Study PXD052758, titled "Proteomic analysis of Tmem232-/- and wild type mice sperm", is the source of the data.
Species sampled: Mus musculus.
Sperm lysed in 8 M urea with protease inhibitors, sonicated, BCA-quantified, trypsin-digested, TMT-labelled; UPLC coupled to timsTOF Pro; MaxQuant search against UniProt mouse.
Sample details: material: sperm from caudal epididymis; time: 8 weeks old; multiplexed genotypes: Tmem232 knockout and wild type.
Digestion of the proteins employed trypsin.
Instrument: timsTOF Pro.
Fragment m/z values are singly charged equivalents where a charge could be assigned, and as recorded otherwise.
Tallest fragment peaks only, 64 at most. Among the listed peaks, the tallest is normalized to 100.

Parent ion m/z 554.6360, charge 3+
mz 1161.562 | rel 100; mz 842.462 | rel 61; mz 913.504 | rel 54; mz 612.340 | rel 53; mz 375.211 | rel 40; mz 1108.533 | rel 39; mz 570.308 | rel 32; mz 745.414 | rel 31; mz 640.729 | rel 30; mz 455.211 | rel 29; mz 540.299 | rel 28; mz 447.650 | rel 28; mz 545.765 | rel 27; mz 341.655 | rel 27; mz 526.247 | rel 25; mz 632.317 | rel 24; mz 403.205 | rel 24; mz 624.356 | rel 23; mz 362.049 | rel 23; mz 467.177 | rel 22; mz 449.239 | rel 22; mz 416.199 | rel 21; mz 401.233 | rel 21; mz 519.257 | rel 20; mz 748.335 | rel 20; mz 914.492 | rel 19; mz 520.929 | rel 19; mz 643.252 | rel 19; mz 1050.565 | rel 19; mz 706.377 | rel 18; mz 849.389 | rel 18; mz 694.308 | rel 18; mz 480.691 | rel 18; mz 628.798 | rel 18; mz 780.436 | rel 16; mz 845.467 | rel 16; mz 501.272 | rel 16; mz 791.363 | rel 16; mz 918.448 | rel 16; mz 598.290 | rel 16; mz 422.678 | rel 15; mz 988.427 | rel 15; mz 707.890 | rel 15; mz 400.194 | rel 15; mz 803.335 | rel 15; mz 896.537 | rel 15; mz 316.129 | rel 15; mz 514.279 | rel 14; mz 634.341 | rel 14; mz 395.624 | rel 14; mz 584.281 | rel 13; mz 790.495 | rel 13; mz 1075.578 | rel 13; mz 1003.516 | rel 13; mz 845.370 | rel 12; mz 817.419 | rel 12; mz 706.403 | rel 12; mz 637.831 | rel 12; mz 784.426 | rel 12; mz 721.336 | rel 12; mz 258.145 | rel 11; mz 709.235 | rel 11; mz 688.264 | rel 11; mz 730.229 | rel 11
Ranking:
* IHYVVHAPLEDIQK, 0.99
Formula: C77H120N20O21
Calculated monoisotopic mass: 1660.8937 Da
Matched intensity: 25%
Protein match: Probable inactive ribonuclease-like protein 13 (Rnase13, Q5GAM7)
Organism: Mus musculus
Ion assignments: 632.317 [y5], 745.414 [y6], 842.462 [y7], 913.504 [y8], 1050.565 [y9], 706.377 [y12 2+], 612.340 [b5], 375.211 [b6 2+], 637.831 [b11 2+], 258.145 [y2-NH3], 455.211 [int. PLED]